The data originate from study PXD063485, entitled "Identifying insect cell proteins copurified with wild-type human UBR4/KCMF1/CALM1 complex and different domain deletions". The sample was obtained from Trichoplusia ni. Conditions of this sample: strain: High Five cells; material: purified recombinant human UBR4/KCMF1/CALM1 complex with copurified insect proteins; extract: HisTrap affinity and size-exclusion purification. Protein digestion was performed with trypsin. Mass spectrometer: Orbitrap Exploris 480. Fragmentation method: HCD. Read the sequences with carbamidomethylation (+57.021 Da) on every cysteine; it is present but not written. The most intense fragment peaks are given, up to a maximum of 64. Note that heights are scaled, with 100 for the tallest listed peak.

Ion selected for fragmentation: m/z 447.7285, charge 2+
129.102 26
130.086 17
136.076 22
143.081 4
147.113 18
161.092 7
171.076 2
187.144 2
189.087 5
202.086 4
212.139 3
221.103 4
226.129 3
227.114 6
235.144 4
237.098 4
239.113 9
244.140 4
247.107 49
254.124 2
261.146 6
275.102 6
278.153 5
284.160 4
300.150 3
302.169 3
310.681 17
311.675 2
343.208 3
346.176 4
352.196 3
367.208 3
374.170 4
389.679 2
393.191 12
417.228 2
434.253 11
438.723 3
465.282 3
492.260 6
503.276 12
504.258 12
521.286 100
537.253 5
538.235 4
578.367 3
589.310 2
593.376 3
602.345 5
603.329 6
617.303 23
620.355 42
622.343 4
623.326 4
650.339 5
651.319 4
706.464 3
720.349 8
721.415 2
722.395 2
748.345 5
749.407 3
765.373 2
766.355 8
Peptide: (pyro)-EYVSRMK 0.75; else anything else 0.25
Ion assignments:
129.102 26 y1-H2O
130.086 17 y1-NH3
136.076 22 immonium Y
143.081 4 none
147.113 18 y1
161.092 7 none
171.076 2 none
187.144 2 none
189.087 5 none
202.086 4 none
212.139 3 none
221.103 4 none
226.129 3 int SR-H2O
227.114 6 none
235.144 4 none
237.098 4 none
239.113 9 none
244.140 4 int SR
247.107 49 a2
254.124 2 none
261.146 6 y4²⁺
275.102 6 b2
278.153 5 y2
284.160 4 none
300.150 3 b5-H2O²⁺
302.169 3 y5-NH3²⁺
310.681 17 y5²⁺
311.675 2 none
343.208 3 int VSR
346.176 4 a3
352.196 3 none
367.208 3 none
374.170 4 b3
389.679 2 none
393.191 12 none
417.228 2 y3-NH3
434.253 11 y3
438.723 3 prec-H2O²⁺
465.282 3 none
492.260 6 none
503.276 12 y4-H2O
504.258 12 y4-NH3
521.286 100 y4
537.253 5 none
538.235 4 none
578.367 3 none
589.310 2 a5
593.376 3 none
602.345 5 y5-H2O
603.329 6 y5-NH3
617.303 23 b5
620.355 42 y5
622.343 4 none
623.326 4 none
650.339 5 none
651.319 4 none
706.464 3 none
720.349 8 a6
721.415 2 none
722.395 2 none
748.345 5 b6
749.407 3 none
765.373 2 none
766.355 8 none